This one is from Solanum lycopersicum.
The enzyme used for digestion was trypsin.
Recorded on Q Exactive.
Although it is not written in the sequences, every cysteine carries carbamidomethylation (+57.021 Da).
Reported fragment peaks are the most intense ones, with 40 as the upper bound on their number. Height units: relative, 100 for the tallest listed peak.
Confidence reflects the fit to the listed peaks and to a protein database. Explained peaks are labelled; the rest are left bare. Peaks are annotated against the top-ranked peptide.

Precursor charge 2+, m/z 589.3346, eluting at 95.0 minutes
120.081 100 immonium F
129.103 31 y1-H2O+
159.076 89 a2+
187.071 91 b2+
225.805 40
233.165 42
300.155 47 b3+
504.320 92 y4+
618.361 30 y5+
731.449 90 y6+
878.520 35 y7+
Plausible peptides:
#1 DALFINPFIK (prob. 0.99)
PTMs: none
Error: +0.3 ppm
Share of listed intensity explained: 88%
Bond coverage: 5 of 9
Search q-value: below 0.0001
Source protein: Non-lysosomal glucosylceramidase (LOC101261555, A0A3Q7ERA4)
Position in protein: 85-94
Neutral mass: 1176.655 Da
Order not fixed by the main ion series: D1-A2, P7-K10